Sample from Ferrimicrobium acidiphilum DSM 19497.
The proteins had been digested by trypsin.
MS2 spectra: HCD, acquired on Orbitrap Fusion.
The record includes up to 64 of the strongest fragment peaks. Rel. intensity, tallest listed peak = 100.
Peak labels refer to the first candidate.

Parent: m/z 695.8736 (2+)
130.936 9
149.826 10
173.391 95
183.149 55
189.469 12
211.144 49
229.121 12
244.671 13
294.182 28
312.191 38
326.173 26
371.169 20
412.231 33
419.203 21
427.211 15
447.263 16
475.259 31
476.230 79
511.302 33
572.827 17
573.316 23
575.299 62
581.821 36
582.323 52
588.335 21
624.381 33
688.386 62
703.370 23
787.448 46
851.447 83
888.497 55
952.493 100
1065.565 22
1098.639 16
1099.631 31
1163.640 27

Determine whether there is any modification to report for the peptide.
Yes. To be listed: oxidation on M11.

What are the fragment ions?
419.203 = y(3) +PM[Oxidation]R | 476.230 = y(4) +G | 575.299 = y(5) +V | 688.386 = y(6) +I | 851.447 = y(7) +Y | 952.493 = y(8) +T | 1065.565 = y(9) +L | 581.821 = y(10) 2+ +P | 229.121 = b(2) +ID | 326.173 = b(3) +P | 703.370 = b(6) +LTY | 412.231 = y(4)-CH4SO | 511.302 = y(5)-CH4SO | 624.381 = y(6)-CH4SO | 787.448 = y(7)-CH4SO | 888.497 = y(8)-CH4SO | 1098.639 = y(10)-CH4SO | 573.316 = y(10)-NH3 2+ | 183.149 = int(PL-CO) | 211.144 = int(PL) | 294.182 = int(PLT-H2O) | 312.191 = int(PLT) | 475.259 = int(PLTY)

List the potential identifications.
IDPLTYIVGPM[Oxidation]R
ID confidence: 99%

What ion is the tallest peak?
The ion observed at m/z 952.493 is y(8). It represents the last 8 residues (TYIVGPMR), charge 1+.

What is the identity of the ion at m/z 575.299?
The peak at m/z 575.299 comes from y(5), that is, the last 5 residues (VGPMR), charge 1+.

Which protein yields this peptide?
Transport permease protein (ybhR, A0A0D8FQ00), residues 230 to 241.